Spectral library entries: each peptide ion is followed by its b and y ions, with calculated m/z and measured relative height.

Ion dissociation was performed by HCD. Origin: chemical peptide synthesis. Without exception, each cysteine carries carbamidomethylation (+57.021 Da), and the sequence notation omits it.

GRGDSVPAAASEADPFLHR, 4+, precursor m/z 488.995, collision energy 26
175.119/60 (y1), 286.643/30 (b6^2),
312.178/100 (y2), 335.195/500 (y5^2),
370.688/40 (b8^2), 386.178/80 (b4),
392.709/50 (y6^2), 406.206/70 (b9^2),
425.262/120 (y3), 428.227/50 (y7^2),
441.725/20 (b10^2), 461.233/740 (y13^3),
473.210/400 (b5), 485.241/20 (b11^2),
492.749/40 (y8^2), 536.265/190 (y9^2),
571.783/140 (y10^2), 572.279/1000 (b6),
607.302/240 (y11^2), 642.820/200 (y12^2),
669.383/540 (y5), 691.347/520 (y13^2),
740.369/80 (b8), 784.410/110 (y6),
811.406/30 (b9), 855.447/110 (y7),
984.490/40 (y8), 1071.522/70 (y9),
1142.559/30 (y10), 1213.596/20 (y11)

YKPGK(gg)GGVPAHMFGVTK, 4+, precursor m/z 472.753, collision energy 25
147.113/30 (y1), 248.160/20 (y2),
292.166/150 (b2), 329.841/10 (y9^3),
344.692/30 (b5^2), 402.884/20 (b11^3),
404.250/20 (y4), 410.213/70 (y7^2),
451.248/10 (b8^2), 481.591/20 (y13^3),
494.258/240 (y9^2), 532.949/1000 (y15^3),
535.293/20 (b10^2), 543.792/10 (y10^2),
551.319/50 (y5), 572.303/20 (y11^2),
575.647/170 (y16^3), 600.813/150 (y12^2),
603.823/10 (b11^2), 682.359/80 (y6),
721.882/10 (y13^2), 750.393/20 (y14^2),
771.388/20 (b14^2), 819.418/30 (y7),
820.922/20 (b15^2), 890.455/10 (y8),
987.508/20 (y9)

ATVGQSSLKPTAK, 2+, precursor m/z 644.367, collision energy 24
416.250/600 (y4), 508.790/600 (y10^2),
558.325/1000 (y11^2), 744.461/200 (y7),
831.493/400 (y8), 1016.573/400 (y10)